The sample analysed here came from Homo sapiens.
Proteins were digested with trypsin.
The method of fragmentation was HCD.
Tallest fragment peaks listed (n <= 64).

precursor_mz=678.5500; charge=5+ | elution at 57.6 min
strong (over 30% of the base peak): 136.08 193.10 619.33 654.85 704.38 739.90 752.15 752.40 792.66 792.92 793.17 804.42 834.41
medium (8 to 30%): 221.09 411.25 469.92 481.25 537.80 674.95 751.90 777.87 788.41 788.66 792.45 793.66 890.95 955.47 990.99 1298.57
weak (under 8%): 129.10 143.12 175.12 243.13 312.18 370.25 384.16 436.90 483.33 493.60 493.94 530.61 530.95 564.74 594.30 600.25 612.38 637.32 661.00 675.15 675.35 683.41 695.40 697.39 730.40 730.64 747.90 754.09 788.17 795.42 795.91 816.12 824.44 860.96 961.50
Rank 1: GYYSERDAADAVKQILEAVAYLHENGIVHR isolated at M+1
Confidence: 0.90
Competing matches: none found
Mods: none; Elemental formula: C150H231N43O47; Explained intensity: 58%; Protein match: Calcium/calmodulin-dependent protein kinase type IV (CAMK4, Q16566); Residues: 134-163; Protein's organism: Homo sapiens; Precursor neutral mass: 3387.714 Da (M+1 peak)
Matched peaks: 136.08 is imm. Y, 175.12 is y1, 193.10 is a2, 221.09 is b2, 243.13 is int. LE, 312.18 is y2, 370.25 is int. KQI, 384.16 is b3, 411.25 is y3, 436.90 is y11³⁺, 469.92 is y12³⁺, 481.25 is y8²⁺, 483.33 is int. KQIL, 493.60 is y13³⁺, 493.94 is y13³⁺ 13C, 537.80 is y9²⁺, 564.74 is b10²⁺, 594.30 is b16³⁺, 600.25 is b11²⁺, 619.33 is y10²⁺, 637.32 is b17³⁺, 654.85 is y11²⁺, 661.00 is b18³⁺, 674.95 is parent-NH3⁵⁺, 675.15 is parent-NH3⁵⁺ 13C, 675.35 is parent-NH3⁵⁺ 13C2, 695.40 is y6, 697.39 is y18³⁺, 704.38 is y12²⁺, 739.90 is y13²⁺, 754.09 is y20³⁺, 777.87 is b14²⁺, 795.42 is y14-H2O²⁺, 795.91 is y14-NH3²⁺, 804.42 is y14²⁺, 816.12 is y22³⁺, 824.44 is y7, 834.41 is b15²⁺, 860.96 is y15²⁺, 890.95 is b16²⁺, 955.47 is b17²⁺, 961.50 is y8, 990.99 is b18²⁺, 1298.57 is b12